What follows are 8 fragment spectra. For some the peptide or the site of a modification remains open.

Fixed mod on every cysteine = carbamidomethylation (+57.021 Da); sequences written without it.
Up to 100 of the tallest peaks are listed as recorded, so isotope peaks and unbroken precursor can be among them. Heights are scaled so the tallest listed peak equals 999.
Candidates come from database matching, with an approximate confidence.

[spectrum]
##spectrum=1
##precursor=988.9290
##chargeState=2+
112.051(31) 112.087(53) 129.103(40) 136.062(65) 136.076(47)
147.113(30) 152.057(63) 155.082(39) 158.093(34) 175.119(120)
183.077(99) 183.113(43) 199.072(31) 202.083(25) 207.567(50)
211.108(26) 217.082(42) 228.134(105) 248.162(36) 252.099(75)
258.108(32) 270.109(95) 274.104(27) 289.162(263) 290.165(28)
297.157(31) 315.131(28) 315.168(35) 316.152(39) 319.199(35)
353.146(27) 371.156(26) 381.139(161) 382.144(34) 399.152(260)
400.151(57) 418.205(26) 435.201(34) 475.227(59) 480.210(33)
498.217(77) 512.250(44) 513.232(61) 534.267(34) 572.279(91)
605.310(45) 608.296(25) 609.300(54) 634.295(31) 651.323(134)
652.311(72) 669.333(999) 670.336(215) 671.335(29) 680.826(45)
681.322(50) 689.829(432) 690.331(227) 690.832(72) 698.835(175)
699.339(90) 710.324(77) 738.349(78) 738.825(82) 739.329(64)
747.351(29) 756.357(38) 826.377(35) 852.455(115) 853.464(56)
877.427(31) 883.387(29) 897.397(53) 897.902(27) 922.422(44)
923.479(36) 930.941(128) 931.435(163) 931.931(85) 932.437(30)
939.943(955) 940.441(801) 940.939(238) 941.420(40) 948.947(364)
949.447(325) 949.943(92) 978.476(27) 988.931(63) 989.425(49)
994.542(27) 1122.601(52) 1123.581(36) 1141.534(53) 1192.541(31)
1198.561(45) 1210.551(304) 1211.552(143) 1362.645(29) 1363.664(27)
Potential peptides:
1) LNSADYGYTRS(+79.97)PPGEGGR (99%)
Formula: C80H122N25O32P
Intensity explained: 59%
Bond coverage: 10 of 17
Residues the ladder does not order: L1-N2, A4-D5, Y6-R10
Assignments: 175.119 is y1, 289.162 is y3, 418.205 is y4, 475.227 is y5, 572.279 is y6, 669.333 is y7, 738.825 is y13++, 228.134 is b2, 315.168 is b3, 1141.534 is b10, 158.093 is y1-NH3, 651.323 is y7-H2O, 652.311 is y7-NH3, 738.349 is y8-H3PO4, 608.296 is y12-H3PO4++, 689.829 is y13-H3PO4++, 747.351 is y14-H3PO4++, 826.377 is y16-H3PO4++, 211.108 is b2-NH3, 297.157 is b3-H2O, 1210.551 is b11-H3PO4, 939.943 is precursor-H3PO4++, 988.931 is precursor++, 155.082 is int PG, 202.083 is int NS, 274.104 is int SAD, 112.087 is imm(R-NH3), 136.076 is imm(Y), 290.165 is y3 iso1, 670.336 is y7 iso1, 671.335 is y7 iso2, 690.331 is y13-H3PO4++ iso1, 690.832 is y13-H3PO4++ iso2, 739.329 is y13++ iso1, 940.441 is precursor-H3PO4++ iso1, 940.939 is precursor-H3PO4++ iso2, 989.425 is precursor++ iso1, 1211.552 is b11-H3PO4 iso1

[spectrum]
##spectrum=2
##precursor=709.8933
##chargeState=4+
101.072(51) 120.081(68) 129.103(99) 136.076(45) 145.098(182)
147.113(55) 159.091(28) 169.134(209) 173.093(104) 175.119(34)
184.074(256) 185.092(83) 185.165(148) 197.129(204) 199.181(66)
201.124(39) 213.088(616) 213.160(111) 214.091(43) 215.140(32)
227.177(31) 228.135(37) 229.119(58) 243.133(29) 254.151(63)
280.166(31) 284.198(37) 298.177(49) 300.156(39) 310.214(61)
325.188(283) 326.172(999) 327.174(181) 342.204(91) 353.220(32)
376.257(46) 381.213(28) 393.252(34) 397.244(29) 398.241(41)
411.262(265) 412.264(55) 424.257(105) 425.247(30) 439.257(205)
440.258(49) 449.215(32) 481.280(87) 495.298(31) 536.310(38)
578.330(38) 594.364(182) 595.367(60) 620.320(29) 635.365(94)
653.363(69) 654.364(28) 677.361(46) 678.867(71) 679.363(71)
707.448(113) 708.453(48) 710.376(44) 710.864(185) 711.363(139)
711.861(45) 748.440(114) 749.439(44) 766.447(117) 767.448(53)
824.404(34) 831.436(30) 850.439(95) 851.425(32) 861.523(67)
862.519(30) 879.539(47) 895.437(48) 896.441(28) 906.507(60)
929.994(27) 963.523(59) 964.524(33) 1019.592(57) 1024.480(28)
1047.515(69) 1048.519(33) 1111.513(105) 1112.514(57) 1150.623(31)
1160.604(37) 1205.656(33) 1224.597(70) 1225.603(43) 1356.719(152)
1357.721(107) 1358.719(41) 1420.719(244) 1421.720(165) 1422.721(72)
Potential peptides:
1) TAPVQVGLLVPDLIPVISEAM(+15.99)WDTKK (98%)
Formula: C130H214N30O38S
Intensity explained: 29%
Bond coverage: 14 of 25
Residues the ladder does not order: T1-A2, P3-G7, P11-I14, P15-V16, W22-D23, T24-K25
Assignments: 147.113 is y1, 376.257 is y3, 677.361 is y5, 824.404 is y6, 895.437 is y7, 1024.480 is y8, 1111.513 is y9, 1224.597 is y10, 1420.719 is y12, 929.994 is y16++, 620.320 is y16+++, 173.093 is b2, 653.363 is b7, 766.447 is b8, 879.539 is b9, 129.103 is y1-H2O, 831.436 is y7-CH4SO, 1047.515 is y9-CH4SO, 1160.604 is y10-CH4SO, 1356.719 is y12-CH4SO, 578.330 is b6-H2O, 748.440 is b8-H2O, 861.523 is b9-H2O, 145.098 is a2, 101.072 is imm(Q), 159.091 is imm(W), 654.364 is b7 iso1, 749.439 is b8-H2O iso1, 767.448 is b8 iso1, 862.519 is b9-H2O iso1, 896.441 is y7 iso1, 1048.519 is y9-CH4SO iso1, 1112.514 is y9 iso1, 1225.603 is y10 iso1, 1357.721 is y12-CH4SO iso1, 1358.719 is y12-CH4SO iso2, 1421.720 is y12 iso1, 1422.721 is y12 iso2

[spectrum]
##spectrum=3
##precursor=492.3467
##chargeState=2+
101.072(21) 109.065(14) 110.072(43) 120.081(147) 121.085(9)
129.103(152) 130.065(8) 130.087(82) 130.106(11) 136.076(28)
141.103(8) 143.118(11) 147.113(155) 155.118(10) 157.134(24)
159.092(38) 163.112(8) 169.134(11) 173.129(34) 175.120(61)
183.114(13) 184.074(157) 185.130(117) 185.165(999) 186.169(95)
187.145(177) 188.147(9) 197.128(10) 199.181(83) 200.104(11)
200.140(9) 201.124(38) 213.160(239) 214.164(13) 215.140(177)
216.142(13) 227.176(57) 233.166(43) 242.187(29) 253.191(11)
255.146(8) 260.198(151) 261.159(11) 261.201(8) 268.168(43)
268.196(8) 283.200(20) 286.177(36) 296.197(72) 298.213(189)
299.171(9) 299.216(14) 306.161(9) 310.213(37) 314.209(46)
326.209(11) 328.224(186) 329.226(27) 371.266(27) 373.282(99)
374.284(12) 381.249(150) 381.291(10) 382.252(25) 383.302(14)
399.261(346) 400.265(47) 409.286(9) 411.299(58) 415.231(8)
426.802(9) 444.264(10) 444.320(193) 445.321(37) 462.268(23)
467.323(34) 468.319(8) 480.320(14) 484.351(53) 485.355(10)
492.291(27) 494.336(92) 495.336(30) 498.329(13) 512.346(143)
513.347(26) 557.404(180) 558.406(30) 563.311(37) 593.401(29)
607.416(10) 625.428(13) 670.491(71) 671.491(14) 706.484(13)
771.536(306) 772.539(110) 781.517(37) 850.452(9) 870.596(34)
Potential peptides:
1) LVTLIALLK (99%)
Formula: C48H90N10O11
Intensity explained: 75%
Bond coverage: 8 of 8
Residues the ladder does not order: none
Assignments: 147.113 is y1, 260.198 is y2, 373.282 is y3, 444.320 is y4, 557.404 is y5, 670.491 is y6, 771.536 is y7, 870.596 is y8, 213.160 is b2, 314.209 is b3, 129.103 is y1-H2O, 130.087 is y1-NH3, 242.187 is y2-H2O, 426.802 is y8-H2O++, 296.197 is b3-H2O, 409.286 is b4-H2O, 593.401 is b6-H2O, 706.484 is b7-H2O, 185.165 is a2, 157.134 is int IA-CO, 173.129 is int VT-CO, 183.114 is int VT-H2O, 185.130 is int IA, 187.145 is int TL-CO, 197.128 is int TL-H2O, 199.181 is int LI-CO, 201.124 is int VT, 215.140 is int TL, 227.176 is int LI, 298.213 is int LIA, 310.213 is int TLI-H2O, 328.224 is int TLI, 399.261 is int TLIA, 411.299 is int LIAL, 130.106 is y1-H2O iso1, 186.169 is a2 iso1, 188.147 is int TL-CO iso1, 214.164 is b2 iso1, 216.142 is int TL iso1, 261.201 is y2 iso1, 299.216 is int LIA iso1, 329.226 is int TLI iso1, 374.284 is y3 iso1, 400.265 is int TLIA iso1, 445.321 is y4 iso1, 558.406 is y5 iso1, 671.491 is y6 iso1, 772.539 is y7 iso1

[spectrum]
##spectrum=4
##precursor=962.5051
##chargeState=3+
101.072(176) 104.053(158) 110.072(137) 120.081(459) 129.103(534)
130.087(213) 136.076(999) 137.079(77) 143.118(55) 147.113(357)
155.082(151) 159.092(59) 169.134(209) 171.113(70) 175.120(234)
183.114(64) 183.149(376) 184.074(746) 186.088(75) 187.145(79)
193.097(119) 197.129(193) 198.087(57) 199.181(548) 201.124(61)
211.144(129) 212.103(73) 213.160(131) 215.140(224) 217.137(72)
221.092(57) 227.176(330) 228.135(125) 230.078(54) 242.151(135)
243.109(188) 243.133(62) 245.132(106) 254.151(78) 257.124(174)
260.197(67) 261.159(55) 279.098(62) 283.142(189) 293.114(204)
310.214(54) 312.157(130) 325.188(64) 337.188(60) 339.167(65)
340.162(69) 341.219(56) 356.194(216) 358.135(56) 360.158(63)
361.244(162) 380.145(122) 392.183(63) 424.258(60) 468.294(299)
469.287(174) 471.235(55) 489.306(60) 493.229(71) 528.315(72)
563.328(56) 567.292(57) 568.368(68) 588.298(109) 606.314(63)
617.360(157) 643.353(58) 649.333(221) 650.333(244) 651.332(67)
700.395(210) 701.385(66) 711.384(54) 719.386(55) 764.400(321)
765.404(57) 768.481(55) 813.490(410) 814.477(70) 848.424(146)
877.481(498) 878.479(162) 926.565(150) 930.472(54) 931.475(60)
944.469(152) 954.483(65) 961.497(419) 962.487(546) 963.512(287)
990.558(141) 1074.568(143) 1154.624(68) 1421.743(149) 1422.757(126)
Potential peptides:
1) LLYDTLQNILMGYDNQIIM(+15.99)QQTLK (90%)
Formula: C128H209N31O40S2
Intensity explained: 41%
Bond coverage: 12 of 23
Residues the ladder does not order: Y3-T5, Q7-I9, L10-Q16
Assignments: 147.113 is y1, 260.197 is y2, 361.244 is y3, 489.306 is y4, 617.360 is y5, 764.400 is y6, 877.481 is y7, 990.558 is y8, 227.176 is b2, 606.314 is b5, 719.386 is b6, 1074.568 is b9, 129.103 is y1-H2O, 130.087 is y1-NH3, 700.395 is y6-CH4SO, 926.565 is y8-CH4SO, 954.483 is y16-NH3++, 588.298 is b5-H2O, 701.385 is b6-H2O, 944.469 is b8-NH3, 199.181 is a2, 341.219 is int NIL, 356.194 is int LQN, 358.135 is int DNQ, 380.145 is int YDT, 392.183 is int LYD, 493.229 is int LYDT, 101.072 is imm(Q), 104.053 is imm(M), 136.076 is imm(Y), 137.079 is imm(Y) iso1, 765.404 is y6 iso1, 878.479 is y7 iso1

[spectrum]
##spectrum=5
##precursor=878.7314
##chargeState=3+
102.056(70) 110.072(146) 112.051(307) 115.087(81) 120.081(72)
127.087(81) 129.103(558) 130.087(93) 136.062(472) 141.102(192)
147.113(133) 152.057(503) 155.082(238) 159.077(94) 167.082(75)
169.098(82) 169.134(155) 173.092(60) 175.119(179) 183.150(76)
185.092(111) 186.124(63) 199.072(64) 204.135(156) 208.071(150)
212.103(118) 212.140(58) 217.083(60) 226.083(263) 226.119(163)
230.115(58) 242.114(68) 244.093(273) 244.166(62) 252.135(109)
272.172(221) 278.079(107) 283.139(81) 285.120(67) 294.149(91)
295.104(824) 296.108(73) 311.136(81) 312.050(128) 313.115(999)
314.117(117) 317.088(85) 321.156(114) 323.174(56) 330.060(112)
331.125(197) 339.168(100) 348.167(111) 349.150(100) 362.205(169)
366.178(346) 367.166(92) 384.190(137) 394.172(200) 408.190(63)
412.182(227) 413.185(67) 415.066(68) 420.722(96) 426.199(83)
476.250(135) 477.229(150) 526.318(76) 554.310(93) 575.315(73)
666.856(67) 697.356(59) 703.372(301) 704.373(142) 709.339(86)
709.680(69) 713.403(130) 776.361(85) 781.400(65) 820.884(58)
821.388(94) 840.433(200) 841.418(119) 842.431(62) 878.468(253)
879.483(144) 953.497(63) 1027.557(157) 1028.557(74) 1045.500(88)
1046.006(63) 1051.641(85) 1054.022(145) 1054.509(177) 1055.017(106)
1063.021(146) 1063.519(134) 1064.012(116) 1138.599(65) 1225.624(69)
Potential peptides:
1) ENSVPGPSSSSAAS(+79.97)ASGGAIHGAVNGTGK (40%)
2) ENSVPGPSSS(+79.97)SAASASGGAIHGAVNGTGK (20%)
3) ENSVPGPSSSS(+79.97)AASASGGAIHGAVNGTGK (20%)
4) ENSVPGPSSSSAASAS(+79.97)GGAIHGAVNGTGK (10%)
Localization is not certain.
Assignments for the leading candidate: 147.113 is y1, 204.135 is y2, 362.205 is y4, 476.250 is y5, 575.315 is y6, 703.372 is y8, 840.433 is y9, 420.722 is y9++, 1138.599 is y13, 1225.624 is y14, 244.093 is b2, 331.125 is b3, 129.103 is y1-H2O, 130.087 is y1-NH3, 186.124 is y2-H2O, 173.092 is y4-NH3++, 230.115 is y5-NH3++, 841.418 is y20-H3PO4++, 1054.022 is y25-H3PO4++, 226.083 is b2-H2O, 313.115 is b3-H2O, 412.182 is b4-H2O, 102.056 is a1, 242.114 is int GPS, 252.135 is int PGP, 339.168 is int PGPS, 426.199 is int PGPSS, 110.072 is imm(H), 314.117 is b3-H2O iso1, 413.185 is b4-H2O iso1, 704.373 is y8 iso1

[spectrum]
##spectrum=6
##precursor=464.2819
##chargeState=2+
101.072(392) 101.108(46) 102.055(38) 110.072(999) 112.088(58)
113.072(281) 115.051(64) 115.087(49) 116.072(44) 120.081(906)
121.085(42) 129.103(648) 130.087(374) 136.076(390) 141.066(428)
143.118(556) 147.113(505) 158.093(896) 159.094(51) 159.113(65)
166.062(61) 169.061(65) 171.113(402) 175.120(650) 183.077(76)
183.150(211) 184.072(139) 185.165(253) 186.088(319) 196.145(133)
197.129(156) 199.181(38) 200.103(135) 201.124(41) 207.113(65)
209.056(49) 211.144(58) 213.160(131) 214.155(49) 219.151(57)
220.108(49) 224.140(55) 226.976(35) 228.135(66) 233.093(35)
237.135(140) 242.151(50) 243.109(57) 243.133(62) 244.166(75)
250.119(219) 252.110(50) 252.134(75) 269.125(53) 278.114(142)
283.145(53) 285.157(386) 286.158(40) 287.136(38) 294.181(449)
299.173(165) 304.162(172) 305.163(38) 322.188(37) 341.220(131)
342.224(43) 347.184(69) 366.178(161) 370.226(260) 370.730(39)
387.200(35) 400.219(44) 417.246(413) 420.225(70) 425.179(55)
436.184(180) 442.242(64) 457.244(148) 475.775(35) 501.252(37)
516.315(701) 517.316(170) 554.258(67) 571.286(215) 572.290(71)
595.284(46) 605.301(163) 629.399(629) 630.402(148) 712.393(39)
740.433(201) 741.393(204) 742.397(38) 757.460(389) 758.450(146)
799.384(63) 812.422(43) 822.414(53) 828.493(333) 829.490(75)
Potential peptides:
1) VAQLVLER (90%)
Formula: C41H74N12O12
Intensity explained: 39%
Bond coverage: 7 of 7
Residues the ladder does not order: none
Assignments: 175.120 is y1, 304.162 is y2, 417.246 is y3, 516.315 is y4, 629.399 is y5, 757.460 is y6, 828.493 is y7, 171.113 is b2, 299.173 is b3, 158.093 is y1-NH3, 287.136 is y2-NH3, 400.219 is y3-NH3, 740.433 is y6-NH3, 370.226 is y6-H2O++, 143.118 is a2, 341.220 is int QLV, 101.072 is imm(Q), 102.055 is imm(E), 112.088 is imm(R-NH3), 305.163 is y2 iso1, 342.224 is int QLV iso1, 370.730 is y6-H2O++ iso1, 517.316 is y4 iso1, 630.402 is y5 iso1, 829.490 is y7 iso1

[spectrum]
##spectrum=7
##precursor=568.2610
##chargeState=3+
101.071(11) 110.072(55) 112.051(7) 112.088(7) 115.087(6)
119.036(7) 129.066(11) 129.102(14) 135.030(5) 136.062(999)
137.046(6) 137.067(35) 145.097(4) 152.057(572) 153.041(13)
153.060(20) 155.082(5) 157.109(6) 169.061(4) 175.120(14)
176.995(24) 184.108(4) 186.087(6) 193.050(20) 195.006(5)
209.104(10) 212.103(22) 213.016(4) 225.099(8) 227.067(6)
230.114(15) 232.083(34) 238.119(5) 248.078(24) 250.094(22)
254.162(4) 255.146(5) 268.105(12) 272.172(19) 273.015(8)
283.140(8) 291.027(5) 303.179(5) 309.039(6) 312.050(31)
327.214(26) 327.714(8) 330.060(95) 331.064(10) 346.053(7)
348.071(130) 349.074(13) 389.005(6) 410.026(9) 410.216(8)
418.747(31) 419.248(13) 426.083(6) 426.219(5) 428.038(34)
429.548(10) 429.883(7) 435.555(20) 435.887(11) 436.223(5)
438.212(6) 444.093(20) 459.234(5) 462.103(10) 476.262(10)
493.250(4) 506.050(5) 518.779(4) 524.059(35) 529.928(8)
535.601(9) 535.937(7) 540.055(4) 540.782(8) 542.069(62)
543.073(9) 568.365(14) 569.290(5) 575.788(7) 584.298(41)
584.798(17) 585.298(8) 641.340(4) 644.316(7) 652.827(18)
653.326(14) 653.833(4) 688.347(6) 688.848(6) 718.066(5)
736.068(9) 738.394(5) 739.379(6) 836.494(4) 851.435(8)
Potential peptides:
1) GATAHSEDGGS(+79.97)PKRPR (85%)
Formula: C65H108N25O27P
Intensity explained: 14%
Bond coverage: 6 of 15
Residues the ladder does not order: G1-A2, A4-H5, S6-S11, P12-R14
Assignments: 175.120 is y1, 272.172 is y2, 327.214 is y5++, 129.066 is b2, 230.114 is b3, 438.212 is b5, 157.109 is y1-H2O, 254.162 is y2-H2O, 255.146 is y2-NH3, 836.494 is y8-H3PO4, 418.747 is y8-H3PO4++, 476.262 is y9-H3PO4++, 540.782 is y10-H3PO4++, 584.298 is y11-H3PO4++, 652.827 is y12-H3PO4++, 688.347 is y13-H3PO4++, 212.103 is b3-H2O, 283.140 is b4-H2O, 101.071 is a2, 410.216 is a5, 535.601 is precursor-H3PO4+++, 110.072 is imm(H), 112.088 is imm(R-NH3), 327.714 is y5++ iso1, 419.248 is y8-H3PO4++ iso1, 535.937 is precursor-H3PO4+++ iso1, 584.798 is y11-H3PO4++ iso1, 585.298 is y11-H3PO4++ iso2, 653.326 is y12-H3PO4++ iso1, 653.833 is y12-H3PO4++ iso2, 688.848 is y13-H3PO4++ iso1

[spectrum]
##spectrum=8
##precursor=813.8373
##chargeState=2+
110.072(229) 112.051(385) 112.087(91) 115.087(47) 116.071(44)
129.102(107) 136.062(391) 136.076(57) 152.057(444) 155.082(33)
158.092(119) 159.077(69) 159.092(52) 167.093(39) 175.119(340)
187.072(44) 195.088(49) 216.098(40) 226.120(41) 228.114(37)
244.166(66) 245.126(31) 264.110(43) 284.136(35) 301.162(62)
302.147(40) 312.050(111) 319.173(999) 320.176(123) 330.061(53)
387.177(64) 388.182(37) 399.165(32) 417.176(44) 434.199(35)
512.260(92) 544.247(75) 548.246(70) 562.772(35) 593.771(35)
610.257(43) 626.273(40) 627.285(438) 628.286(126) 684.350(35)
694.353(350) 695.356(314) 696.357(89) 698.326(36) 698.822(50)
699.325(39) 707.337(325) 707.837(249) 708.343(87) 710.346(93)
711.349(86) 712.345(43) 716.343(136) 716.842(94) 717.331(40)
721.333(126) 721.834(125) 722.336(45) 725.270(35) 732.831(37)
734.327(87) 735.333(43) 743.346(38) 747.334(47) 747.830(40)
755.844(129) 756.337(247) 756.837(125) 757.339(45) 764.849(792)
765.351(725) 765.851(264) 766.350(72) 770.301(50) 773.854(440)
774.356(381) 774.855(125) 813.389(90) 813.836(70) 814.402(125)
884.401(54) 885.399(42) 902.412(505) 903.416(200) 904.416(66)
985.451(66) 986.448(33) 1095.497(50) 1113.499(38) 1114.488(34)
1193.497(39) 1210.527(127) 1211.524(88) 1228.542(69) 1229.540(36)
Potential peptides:
1) DAGGSRT(+79.97)PAWNDGSR (99%)
Formula: C62H96N23O27P
Intensity explained: 55%
Bond coverage: 9 of 14
Residues the ladder does not order: G3-R6, P8-A9, G13-S14
Assignments: 175.119 is y1, 319.173 is y3, 434.199 is y4, 548.246 is y5, 734.327 is y6, 902.412 is y8, 756.337 is y14++, 187.072 is b2, 544.247 is b6, 725.270 is b7, 1193.497 is b11, 158.092 is y1-NH3, 245.126 is y2-NH3, 301.162 is y3-H2O, 302.147 is y3-NH3, 417.176 is y4-NH3, 884.401 is y8-H2O, 985.451 is y9-H3PO4, 707.337 is y14-H3PO4++, 747.334 is y14-H2O++, 627.285 is b7-H3PO4, 1095.497 is b11-H3PO4, 1210.527 is b12-H3PO4, 159.077 is a2, 216.098 is a3, 764.849 is precursor-H3PO4++, 813.836 is precursor++, 112.087 is imm(R-NH3), 159.092 is imm(W), 320.176 is y3 iso1, 628.286 is b7-H3PO4 iso1, 707.837 is y14-H3PO4++ iso1, 708.343 is y14-H3PO4++ iso2, 735.333 is y6 iso1, 747.830 is y14-H2O++ iso1, 756.837 is y14++ iso1, 757.339 is y14++ iso2, 765.351 is precursor-H3PO4++ iso1, 765.851 is precursor-H3PO4++ iso2, 766.350 is precursor-H3PO4++ iso3, 885.399 is y8-H2O iso1, 903.416 is y8 iso1, 904.416 is y8 iso2, 986.448 is y9-H3PO4 iso1, 1211.524 is b12-H3PO4 iso1

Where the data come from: This sample is of Neurospora crassa origin. Protein digestion was performed with trypsin. Acquisition was done on Q Exactive.